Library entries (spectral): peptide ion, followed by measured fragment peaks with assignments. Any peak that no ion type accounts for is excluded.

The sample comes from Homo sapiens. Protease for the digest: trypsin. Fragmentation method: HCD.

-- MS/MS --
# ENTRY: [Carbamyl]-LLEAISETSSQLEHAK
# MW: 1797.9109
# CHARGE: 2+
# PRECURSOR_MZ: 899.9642
129.102/244 [a1]
130.087/45 [y1-NH3]
147.113/119 [y1]
157.097/427 [b1]
201.087/110 [EA internal]
201.124/130 [y2-NH3]
209.104/75 [HA internal]
215.140/56 [LE-CO internal]
218.150/91 [y2]
243.134/331 [LE internal]
270.182/591 [b2]
314.171/301 [LEA internal]
355.210/305 [y3]
371.230/59 [a3]
399.224/1000 [b3]
427.258/96 [LEAI internal]
466.242/50 [y4-H2O]
470.261/566 [b4]
484.252/203 [y4]
583.349/50 [b5]
597.336/121 [y5]
812.434/67 [y7]
1000.511/280 [y9]
1129.552/168 [y10]
1216.582/651 [y11]
1329.671/245 [y12]
1400.706/167 [y13]
1511.747/47 [y14-H2O]
1529.743/75 [y14]
How sure: 0.99

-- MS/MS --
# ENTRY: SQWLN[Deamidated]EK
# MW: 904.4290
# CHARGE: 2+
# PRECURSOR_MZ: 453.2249
129.103/233 [y1-H2O]
130.087/59 [y1-NH3]
147.114/118 [y1]
159.093/246 [immonium W]
199.071/53 [b2-NH3]
216.099/510 [b2]
217.083/46 [N[Deamidated]E-CO internal]
245.077/54 [N[Deamidated]E internal]
258.146/362 [y2-H2O]
276.156/462 [y2]
391.183/361 [y3]
504.270/217 [y4]
690.350/1000 [y5]
How sure: 0.99

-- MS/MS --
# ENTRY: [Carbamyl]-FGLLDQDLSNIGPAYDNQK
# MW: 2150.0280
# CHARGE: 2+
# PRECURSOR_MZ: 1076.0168
147.113/78 [y1]
163.087/61 [a1]
171.113/75 [GL internal]
191.082/80 [b1]
227.176/120 [LL internal]
229.119/111 [LD internal]
244.092/162 [DQ internal]
248.103/595 [b2]
258.145/79 [y2-NH3]
284.197/70 [GLL internal]
333.192/246 [a3]
342.203/85 [LLD internal]
357.178/62 [LDQ internal]
359.121/135 [DQD internal]
361.187/565 [b3]
389.214/236 [y3]
399.225/121 [GLLD internal]
444.210/72 [QDLS internal]
447.189/100 [PAYD internal]
472.204/181 [LDQD internal]
474.270/159 [b4]
487.217/101 [y4-NH3]
504.240/345 [y4]
650.280/76 [y5-NH3]
667.307/235 [y5]
835.395/466 [y7]
875.399/143 [y8-NH3]
892.417/1000 [y8]
1005.503/157 [y9]
1206.580/188 [y11]
How sure: 0.99